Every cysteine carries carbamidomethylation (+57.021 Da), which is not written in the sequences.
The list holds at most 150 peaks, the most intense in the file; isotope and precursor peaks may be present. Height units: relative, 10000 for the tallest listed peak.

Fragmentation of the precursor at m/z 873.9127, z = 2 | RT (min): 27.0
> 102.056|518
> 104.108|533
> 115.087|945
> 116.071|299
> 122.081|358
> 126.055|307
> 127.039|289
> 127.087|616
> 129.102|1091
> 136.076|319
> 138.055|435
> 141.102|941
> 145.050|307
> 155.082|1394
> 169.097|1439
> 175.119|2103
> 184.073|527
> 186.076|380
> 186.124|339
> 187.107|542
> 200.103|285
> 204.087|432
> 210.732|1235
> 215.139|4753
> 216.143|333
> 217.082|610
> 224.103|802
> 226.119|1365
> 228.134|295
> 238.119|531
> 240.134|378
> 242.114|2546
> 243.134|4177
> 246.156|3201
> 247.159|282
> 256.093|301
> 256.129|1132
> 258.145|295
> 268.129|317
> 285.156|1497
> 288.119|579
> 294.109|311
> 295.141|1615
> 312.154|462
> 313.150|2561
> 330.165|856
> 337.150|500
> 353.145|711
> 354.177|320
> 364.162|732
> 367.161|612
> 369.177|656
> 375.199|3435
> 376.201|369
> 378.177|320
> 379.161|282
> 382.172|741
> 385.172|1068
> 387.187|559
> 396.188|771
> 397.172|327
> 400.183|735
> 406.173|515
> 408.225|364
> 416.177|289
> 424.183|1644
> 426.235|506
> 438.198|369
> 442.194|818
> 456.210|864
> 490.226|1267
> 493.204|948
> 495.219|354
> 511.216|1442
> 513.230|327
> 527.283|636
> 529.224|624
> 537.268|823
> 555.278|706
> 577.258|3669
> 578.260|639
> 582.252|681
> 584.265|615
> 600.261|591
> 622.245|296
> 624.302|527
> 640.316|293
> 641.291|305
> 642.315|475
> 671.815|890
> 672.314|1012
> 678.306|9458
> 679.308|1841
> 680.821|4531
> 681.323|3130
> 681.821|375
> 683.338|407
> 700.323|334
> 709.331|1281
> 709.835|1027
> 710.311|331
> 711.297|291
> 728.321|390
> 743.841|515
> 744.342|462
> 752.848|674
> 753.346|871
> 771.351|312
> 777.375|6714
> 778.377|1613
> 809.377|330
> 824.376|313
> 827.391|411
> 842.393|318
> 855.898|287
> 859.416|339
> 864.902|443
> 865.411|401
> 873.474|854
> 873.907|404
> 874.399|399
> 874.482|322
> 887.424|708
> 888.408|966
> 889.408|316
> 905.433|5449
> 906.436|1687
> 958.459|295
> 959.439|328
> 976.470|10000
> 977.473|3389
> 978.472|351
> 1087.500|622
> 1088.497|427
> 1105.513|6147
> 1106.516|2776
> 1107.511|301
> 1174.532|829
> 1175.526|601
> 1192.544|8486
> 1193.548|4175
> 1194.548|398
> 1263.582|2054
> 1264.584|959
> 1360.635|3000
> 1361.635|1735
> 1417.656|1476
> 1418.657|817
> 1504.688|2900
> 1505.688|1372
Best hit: LESGPASEAQVTSDEAR - very strong
Modified residues: none
Calculated monoisotopic mass: 1745.8068 Da
Error: +2.3 ppm
Share of listed intensity explained: 82%
Bonds covered: 15 of 16
Neutral mass: 1745.811 Da
Residues the ladder does not order: L1-E2
Peak labels: 102.056 = immonium E, 127.087 = GP-28 internal, 141.102 = PA-28 internal, 155.082 = GP internal, 169.097 = PA internal, 175.119 = y1, 200.103 = AQ internal, 215.139 = a2, 216.143 = a2 iso1, 217.082 = ES internal, 224.103 = SGP-18 internal, 226.119 = GPA internal, 228.134 = QV internal, 238.119 = PAS-18 internal, 242.114 = SGP internal, 243.134 = b2, 246.156 = y2, 247.159 = y2 iso1, 256.129 = PAS internal, 288.119 = ASE internal, 312.154 = b3-18, 313.150 = SGPA internal, 330.165 = b3, 369.177 = b4-18, 375.199 = y3, 376.201 = y3 iso1, 385.172 = PASE internal, 387.187 = b4, 416.177 = SEAQ internal, 456.210 = PASEA internal, 490.226 = y4, 527.283 = a6, 537.268 = b6-18, 555.278 = b6, 577.258 = y5, 578.260 = y5 iso1, 584.265 = PASEAQ internal, 624.302 = b7-18, 642.315 = b7, 671.815 = y13-18^2, 672.314 = y13-17^2, 678.306 = y6, 679.308 = y6 iso1, 680.821 = y13^2, 681.323 = y13^2 iso1, 681.821 = y13^2 iso2, 700.323 = y14-18^2, 709.331 = y14^2, 709.835 = y14^2 iso1, 743.841 = y15-18^2, 744.342 = y15-18^2 iso1, 752.848 = y15^2, 753.346 = b8-18, 771.351 = b8, 777.375 = y7, 778.377 = y7 iso1, 824.376 = b9-18, 842.393 = b9, 864.902 = p-18^2, 865.411 = p-18^2 iso1, 873.907 = p^2, 887.424 = y8-18, 888.408 = y8-17, 889.408 = y8-17 iso1, 905.433 = y8, 906.436 = y8 iso1, 958.459 = y9-18, 959.439 = y9-17, 976.470 = y9, 977.473 = y9 iso1, 978.472 = y9 iso2, 1087.500 = y10-18, 1088.497 = y10-18 iso1, 1105.513 = y10, 1106.516 = y10 iso1, 1107.511 = y10 iso2, 1174.532 = y11-18, 1175.526 = y11-18 iso1, 1192.544 = y11, 1193.548 = y11 iso1, 1194.548 = y11 iso2, 1263.582 = y12, 1264.584 = y12 iso1, 1360.635 = y13, 1361.635 = y13 iso1, 1417.656 = y14, 1418.657 = y14 iso1, 1504.688 = y15, 1505.688 = y15 iso1

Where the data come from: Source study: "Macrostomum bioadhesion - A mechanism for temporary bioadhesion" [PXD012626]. The sample derives from Macrostomum lignano. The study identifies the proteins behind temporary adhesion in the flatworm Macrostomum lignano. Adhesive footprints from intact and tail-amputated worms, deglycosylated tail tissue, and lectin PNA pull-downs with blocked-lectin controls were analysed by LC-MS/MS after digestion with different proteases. Experimental condition: strain: DV1. Proteins were cut into peptides with trypsin. The spectra come from Q Exactive, and fragmentation was by HCD.